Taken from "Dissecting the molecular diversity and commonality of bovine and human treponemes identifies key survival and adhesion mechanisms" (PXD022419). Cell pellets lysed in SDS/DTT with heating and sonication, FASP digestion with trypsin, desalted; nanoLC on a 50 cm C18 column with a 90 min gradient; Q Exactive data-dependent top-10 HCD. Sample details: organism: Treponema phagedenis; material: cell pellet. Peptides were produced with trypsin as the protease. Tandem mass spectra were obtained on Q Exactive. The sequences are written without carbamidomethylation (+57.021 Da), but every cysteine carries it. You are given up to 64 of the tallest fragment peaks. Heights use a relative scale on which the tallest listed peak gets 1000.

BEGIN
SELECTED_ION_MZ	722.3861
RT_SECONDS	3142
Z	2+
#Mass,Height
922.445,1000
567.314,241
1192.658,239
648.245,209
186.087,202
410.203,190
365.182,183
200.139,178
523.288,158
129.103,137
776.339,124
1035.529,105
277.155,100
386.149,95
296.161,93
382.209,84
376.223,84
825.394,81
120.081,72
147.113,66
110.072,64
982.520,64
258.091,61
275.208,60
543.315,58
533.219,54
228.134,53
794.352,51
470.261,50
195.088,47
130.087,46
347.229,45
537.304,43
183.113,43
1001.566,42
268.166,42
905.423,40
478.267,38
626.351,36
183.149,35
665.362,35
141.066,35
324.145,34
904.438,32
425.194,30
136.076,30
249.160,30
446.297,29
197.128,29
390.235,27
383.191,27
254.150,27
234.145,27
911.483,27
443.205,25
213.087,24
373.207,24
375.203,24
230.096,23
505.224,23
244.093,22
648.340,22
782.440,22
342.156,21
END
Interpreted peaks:
110.072: immonium H
120.081: immonium F
129.103: y(1)-18
130.087: y(1)-17
147.113: y(1)
195.088: b(2)
200.139: y(2)-18
324.145: b(3)-18
342.156: b(3)
425.194: b(4)-18
443.205: b(4)
543.315: y(5)
626.351: y(6)-18
1001.566: y(9)
Ranked matches:
1. HGFTPFITPDIAK 90%
Modifications: none; Elemental formula: C69H102N16O18; Calculated monoisotopic mass: 1442.7558 Da; Precursor error: +1.3 ppm; Intensity explained: 16%; Cleavages seen: 5 of 12; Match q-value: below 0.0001; Protein match: Serine--tRNA ligase (serS, A0A0B7GRK3); Location: 190-202; Precursor neutral mass: 1442.758 Da; Residues whose order the peaks leave open: H1-G2, P5-T8, P9-A12
Apparently also in the isolation window: NLFDQSASLPIAESKPPPEK/3 at m/z 723.38, with b(2) 228.134, y(3) 373.207, b(3) 375.203, y(4) 470.261, y(5) 567.314, y(7) 782.440, y(8) 911.483, y(9) 982.520, y(11) 1192.658